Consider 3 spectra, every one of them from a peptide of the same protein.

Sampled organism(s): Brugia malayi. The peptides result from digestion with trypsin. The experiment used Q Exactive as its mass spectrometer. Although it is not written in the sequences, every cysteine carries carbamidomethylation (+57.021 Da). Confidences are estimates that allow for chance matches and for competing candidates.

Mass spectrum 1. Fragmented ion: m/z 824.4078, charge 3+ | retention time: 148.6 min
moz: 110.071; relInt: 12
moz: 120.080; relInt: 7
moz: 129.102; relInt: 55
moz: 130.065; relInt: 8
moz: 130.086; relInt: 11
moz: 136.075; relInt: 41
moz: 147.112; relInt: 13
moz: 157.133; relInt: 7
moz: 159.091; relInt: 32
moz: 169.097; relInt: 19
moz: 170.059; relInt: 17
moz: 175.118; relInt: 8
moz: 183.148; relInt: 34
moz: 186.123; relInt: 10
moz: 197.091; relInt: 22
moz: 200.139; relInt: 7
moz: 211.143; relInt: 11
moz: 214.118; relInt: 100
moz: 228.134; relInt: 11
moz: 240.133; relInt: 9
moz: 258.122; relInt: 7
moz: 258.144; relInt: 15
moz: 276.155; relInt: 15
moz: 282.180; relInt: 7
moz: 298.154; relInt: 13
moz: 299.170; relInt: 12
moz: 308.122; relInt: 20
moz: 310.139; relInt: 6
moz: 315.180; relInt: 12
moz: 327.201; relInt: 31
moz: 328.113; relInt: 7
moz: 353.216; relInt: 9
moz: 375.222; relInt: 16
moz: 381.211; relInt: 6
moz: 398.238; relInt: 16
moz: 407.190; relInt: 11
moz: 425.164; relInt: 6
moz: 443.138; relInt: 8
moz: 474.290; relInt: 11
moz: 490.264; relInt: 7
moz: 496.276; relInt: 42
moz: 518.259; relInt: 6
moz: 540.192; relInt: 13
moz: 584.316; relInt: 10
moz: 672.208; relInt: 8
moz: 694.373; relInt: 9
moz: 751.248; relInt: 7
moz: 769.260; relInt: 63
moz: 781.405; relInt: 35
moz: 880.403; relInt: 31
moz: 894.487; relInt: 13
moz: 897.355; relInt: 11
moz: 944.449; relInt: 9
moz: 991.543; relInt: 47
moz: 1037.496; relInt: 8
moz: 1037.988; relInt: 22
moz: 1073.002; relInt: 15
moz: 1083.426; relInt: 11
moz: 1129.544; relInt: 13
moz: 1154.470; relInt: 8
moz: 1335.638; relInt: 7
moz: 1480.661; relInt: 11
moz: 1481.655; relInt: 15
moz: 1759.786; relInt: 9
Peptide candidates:
#1 VNLAWKPPDDDGGDPISGYVVEK (confidence 99%)
Ions assigned:
* 147.112 = y1 +K
* 276.155 = y2 +E
* 375.222 = y3 +V
* 474.290 = y4 +V
* 694.373 = y6 +GY
* 781.405 = y7 +S
* 894.487 = y8 +I
* 991.543 = y9 +P
* 496.276 = y9 2+
* 1335.638 = y13
* 1759.786 = y17
* 880.403 = y17 2+
* 944.449 = y18 2+ +K
* 1037.496 = y19 2+ +W
* 1073.002 = y20 2+ +A
* 1129.544 = y21 2+ +L
* 214.118 = b2 +VN
* 327.201 = b3 +L
* 398.238 = b4 +A
* 584.316 = b5 +W
* 1480.661 = b14
* 129.102 = y1-H2O
* 130.086 = y1-NH3
* 258.144 = y2-H2O
* 197.091 = b2-NH3
* 381.211 = b4-NH3
* 186.123 = a2
* 183.148 = internal PI-CO
* 200.139 = internal NL-CO
* 211.143 = internal PI
* 228.134 = internal NL
* 258.122 = internal AW
* 299.170 = internal NLA
* 308.122 = internal SGY
* 310.139 = internal PPD
* 315.180 = internal WK
* 328.113 = internal PDD
* 407.190 = internal SGYV
* 425.164 = internal PPDD
* 443.138 = internal PDDD
* 518.259 = internal PISGY
* 540.192 = internal PPDDD
* 136.075 = immonium Y
* 159.091 = immonium W
* 1481.655 = b14 iso1

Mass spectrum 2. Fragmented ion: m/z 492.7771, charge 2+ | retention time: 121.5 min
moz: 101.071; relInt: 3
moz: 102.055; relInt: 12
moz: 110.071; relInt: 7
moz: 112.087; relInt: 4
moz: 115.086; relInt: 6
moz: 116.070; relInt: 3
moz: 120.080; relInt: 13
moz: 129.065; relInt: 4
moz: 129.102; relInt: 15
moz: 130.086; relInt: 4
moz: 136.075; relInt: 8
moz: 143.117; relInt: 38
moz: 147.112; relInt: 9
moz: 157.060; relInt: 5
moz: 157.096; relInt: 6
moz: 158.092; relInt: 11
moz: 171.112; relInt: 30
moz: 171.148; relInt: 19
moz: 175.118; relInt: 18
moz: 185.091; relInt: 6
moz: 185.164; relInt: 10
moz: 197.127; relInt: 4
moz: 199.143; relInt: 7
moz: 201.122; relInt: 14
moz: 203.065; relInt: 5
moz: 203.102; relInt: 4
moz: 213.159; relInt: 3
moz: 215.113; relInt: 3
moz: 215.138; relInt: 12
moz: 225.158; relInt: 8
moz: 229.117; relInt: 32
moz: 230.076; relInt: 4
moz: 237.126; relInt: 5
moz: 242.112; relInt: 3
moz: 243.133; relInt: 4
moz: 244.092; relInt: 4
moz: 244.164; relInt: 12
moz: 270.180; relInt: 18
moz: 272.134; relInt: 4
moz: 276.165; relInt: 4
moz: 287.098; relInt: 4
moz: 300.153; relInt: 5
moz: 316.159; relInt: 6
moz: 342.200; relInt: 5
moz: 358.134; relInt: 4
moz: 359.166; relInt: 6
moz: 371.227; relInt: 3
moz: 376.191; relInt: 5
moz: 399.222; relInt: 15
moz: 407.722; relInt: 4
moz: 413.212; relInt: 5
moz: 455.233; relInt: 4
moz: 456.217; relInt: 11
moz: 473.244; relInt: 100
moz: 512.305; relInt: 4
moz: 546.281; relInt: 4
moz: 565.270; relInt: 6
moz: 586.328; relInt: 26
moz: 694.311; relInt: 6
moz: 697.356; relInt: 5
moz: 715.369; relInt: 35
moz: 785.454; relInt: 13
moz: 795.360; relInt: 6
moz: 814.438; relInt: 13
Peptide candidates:
#1 GLVEIPSGGR (confidence 99%)
Ions assigned:
* 175.118 = y1 +R
* 376.191 = y4 +SGG
* 473.244 = y5 +P
* 237.126 = y5 2+
* 586.328 = y6 +I
* 715.369 = y7 +E
* 814.438 = y8 +V
* 407.722 = y8 2+
* 171.112 = b2 +GL
* 270.180 = b3 +V
* 399.222 = b4 +E
* 512.305 = b5 +I
* 158.092 = y1-NH3
* 215.113 = y2-NH3
* 272.134 = y3-NH3
* 359.166 = y4-NH3
* 455.233 = y5-H2O
* 456.217 = y5-NH3
* 697.356 = y7-H2O
* 143.117 = a2
* 371.227 = a4
* 157.096 = internal PS-CO
* 185.091 = internal PS
* 185.164 = internal LV-CO
* 201.122 = internal VE-CO
* 213.159 = internal LV
* 215.138 = internal EI-CO
* 229.117 = internal VE
* 242.112 = internal PSG
* 243.133 = internal EI
* 342.200 = internal LVE
* 102.055 = immonium E
* 112.087 = immonium R-NH3

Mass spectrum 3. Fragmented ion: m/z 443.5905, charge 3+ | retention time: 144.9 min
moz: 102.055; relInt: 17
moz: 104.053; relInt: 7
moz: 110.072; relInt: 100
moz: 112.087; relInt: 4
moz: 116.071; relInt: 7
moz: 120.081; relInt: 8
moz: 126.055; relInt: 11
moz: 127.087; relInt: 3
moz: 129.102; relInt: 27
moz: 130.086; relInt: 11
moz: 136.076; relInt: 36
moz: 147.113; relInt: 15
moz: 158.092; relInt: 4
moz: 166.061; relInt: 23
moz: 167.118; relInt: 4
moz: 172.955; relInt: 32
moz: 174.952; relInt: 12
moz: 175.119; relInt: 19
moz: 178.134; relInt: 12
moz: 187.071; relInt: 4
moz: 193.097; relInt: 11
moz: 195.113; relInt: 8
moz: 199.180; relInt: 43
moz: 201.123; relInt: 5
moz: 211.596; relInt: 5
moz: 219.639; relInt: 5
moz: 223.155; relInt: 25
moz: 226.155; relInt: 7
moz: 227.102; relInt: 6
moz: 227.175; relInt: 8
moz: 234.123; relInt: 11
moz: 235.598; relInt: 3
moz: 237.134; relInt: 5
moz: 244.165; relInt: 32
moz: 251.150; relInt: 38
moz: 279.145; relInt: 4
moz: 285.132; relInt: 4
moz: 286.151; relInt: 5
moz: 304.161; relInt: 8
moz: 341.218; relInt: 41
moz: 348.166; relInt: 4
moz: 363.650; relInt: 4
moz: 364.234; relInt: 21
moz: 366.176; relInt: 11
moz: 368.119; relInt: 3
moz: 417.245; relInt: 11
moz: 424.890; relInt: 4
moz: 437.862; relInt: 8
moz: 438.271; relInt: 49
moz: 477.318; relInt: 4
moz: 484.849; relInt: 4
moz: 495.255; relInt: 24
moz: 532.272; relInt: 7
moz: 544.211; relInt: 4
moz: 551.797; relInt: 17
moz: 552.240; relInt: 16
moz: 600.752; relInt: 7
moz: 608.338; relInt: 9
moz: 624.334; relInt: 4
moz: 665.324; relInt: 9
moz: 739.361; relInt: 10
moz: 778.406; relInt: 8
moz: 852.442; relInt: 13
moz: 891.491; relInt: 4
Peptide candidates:
#1 LIIHIDGEPPPK (confidence 99%)
Ions assigned:
* 147.113 = y1 +K
* 244.165 = y2 +P
* 341.218 = y3 +P
* 438.271 = y4 +P
* 219.639 = y4 2+
* 624.334 = y6 +GE
* 739.361 = y7 +D
* 852.442 = y8 +I
* 495.255 = y9 2+ +H
* 551.797 = y10 2+ +I
* 608.338 = y11 2+ +I
* 227.175 = b2 +LI
* 477.318 = b4 +IH
* 891.491 = b8
* 129.102 = y1-H2O
* 130.086 = y1-NH3
* 226.155 = y2-H2O
* 304.161 = y6-NH3 2+
* 199.180 = a2
* 167.118 = internal PP-CO
* 187.071 = internal GE
* 195.113 = internal PP
* 223.155 = internal IH-CO
* 227.102 = internal EP
* 251.150 = internal IH
* 364.234 = internal IIH
* 366.176 = internal HID
* 102.055 = immonium E
* 110.072 = immonium H

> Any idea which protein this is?
non-specific serine/threonine protein kinase (bma-unc-22, A0A0K0JSP5).